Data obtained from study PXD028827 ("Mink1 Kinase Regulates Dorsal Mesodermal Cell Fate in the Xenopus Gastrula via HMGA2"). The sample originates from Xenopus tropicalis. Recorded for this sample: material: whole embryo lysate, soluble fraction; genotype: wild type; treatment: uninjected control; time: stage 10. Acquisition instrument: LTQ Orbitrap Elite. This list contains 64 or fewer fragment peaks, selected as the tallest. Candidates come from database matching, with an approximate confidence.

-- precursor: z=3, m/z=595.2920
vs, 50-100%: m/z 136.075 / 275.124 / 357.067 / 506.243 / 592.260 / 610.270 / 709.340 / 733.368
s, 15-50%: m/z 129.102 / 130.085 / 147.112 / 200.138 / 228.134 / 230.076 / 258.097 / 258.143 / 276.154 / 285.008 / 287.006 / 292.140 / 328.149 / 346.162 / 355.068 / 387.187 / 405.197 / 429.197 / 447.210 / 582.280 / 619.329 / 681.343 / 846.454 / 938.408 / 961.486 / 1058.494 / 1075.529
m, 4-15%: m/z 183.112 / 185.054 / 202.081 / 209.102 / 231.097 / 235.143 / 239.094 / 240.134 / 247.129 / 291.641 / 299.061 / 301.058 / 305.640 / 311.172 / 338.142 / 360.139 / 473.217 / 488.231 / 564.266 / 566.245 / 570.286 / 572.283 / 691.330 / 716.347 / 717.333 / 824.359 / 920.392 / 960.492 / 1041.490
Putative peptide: HHATYVN(+0.98)NLNITEEK
Confidence in the match: more likely than not
Runners-up: HHATYVNN(+0.98)LNITEEK [less likely]
The site of the modification is ambiguous.
Observed mass: 1782.854 Da
Assignments, assuming the first: 129.102 [y1-H2O], 130.085 [y1-NH3], 136.075 [Imm-Y], 147.112 [y1], 200.138 [int(NL-CO)], 202.081 [int(N(+0.98)N-CO)], 209.102 [int(HA)], 228.134 [int(NL)], 230.076 [int(N(+0.98)N)], 231.097 [int(TE)], 247.129 [a2], 258.143 [y2-H2O], 275.124 [b2], 276.154 [y2], 305.640 [b5++], 328.149 [b3-H2O], 346.162 [b3], 360.139 [int(TEE)], 387.187 [y3-H2O], 405.197 [y3], 429.197 [b4-H2O], 447.210 [b4], 473.217 [int(HATY)], 488.231 [y4-H2O], 506.243 [y4], 582.280 [a5], 592.260 [b5-H2O], 610.270 [b5], 619.329 [y5], 681.343 [a6], 691.330 [b6-H2O], 709.340 [b6], 716.347 [y6-NH3], 733.368 [y6], 824.359 [b7], 846.454 [y7], 920.392 [b8-H2O], 938.408 [b8], 960.492 [y8], 1058.494 [y9-NH3], 1075.529 [y9]